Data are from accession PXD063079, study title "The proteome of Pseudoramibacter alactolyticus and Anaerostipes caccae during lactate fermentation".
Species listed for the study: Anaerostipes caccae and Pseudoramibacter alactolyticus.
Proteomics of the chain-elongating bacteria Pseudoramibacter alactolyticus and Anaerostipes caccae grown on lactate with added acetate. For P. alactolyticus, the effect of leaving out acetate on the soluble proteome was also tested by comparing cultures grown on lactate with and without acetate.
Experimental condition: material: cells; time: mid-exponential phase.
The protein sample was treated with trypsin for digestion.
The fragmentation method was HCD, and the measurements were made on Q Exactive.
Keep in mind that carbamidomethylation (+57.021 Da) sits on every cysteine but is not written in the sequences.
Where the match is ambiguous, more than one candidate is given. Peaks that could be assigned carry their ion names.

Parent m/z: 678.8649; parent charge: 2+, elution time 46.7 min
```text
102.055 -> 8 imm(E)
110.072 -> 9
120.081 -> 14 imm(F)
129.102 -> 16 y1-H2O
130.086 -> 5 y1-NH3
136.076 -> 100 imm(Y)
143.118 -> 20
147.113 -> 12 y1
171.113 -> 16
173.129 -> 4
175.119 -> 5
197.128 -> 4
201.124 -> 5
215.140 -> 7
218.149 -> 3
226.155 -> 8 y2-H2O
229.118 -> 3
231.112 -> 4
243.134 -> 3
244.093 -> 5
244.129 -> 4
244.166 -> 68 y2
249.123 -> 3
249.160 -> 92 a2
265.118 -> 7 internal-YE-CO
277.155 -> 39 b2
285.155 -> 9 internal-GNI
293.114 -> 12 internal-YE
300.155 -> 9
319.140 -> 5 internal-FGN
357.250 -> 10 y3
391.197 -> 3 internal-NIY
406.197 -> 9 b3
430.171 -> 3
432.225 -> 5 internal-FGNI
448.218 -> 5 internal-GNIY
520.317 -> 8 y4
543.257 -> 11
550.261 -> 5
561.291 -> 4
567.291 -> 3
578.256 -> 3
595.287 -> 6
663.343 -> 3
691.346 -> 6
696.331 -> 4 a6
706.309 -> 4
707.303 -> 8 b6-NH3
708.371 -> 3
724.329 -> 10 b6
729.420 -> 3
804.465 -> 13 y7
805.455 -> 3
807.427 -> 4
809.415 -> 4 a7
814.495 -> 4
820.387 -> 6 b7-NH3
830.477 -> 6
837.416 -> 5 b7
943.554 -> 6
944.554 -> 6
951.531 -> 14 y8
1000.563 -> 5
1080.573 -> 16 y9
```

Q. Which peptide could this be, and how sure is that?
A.
* LYEFGNIYIPK (confidence 99%)

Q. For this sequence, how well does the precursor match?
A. We calculate m/z 678.8635, so the error is +2.0 ppm.

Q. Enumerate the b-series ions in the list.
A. b2, b3, b6 and b7.